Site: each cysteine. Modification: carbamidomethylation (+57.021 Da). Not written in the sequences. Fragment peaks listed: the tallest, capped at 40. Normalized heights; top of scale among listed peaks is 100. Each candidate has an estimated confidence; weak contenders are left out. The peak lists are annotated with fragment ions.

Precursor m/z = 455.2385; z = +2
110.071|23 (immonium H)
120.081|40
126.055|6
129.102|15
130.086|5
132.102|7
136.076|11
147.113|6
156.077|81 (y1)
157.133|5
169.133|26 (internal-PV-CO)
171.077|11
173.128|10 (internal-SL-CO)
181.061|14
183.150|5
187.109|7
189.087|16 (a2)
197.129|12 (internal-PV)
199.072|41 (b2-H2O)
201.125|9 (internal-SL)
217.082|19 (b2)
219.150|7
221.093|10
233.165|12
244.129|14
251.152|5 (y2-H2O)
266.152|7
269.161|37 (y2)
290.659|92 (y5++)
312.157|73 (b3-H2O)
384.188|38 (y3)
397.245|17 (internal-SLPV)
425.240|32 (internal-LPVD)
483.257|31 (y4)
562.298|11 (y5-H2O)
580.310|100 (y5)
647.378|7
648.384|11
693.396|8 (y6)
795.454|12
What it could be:
- ESLPVDLH, near certain
Modified residues: none | Chemical formula: C40H64N10O14 | Theoretical neutral mass: 908.4603 Da | Error: +2.3 ppm | Backbone bonds with an ion: 6 of 7 | Source protein: Carboxypeptidase A1 (cpa1, Q4VBJ2) | Species: Danio rerio

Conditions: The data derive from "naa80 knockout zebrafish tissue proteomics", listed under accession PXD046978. Organism of origin: Danio rerio. Sample details: material: gut; genotype: wild type. Enzyme used for proteolysis: trypsin. How were the spectra acquired? On Orbitrap Exploris 480, using HCD.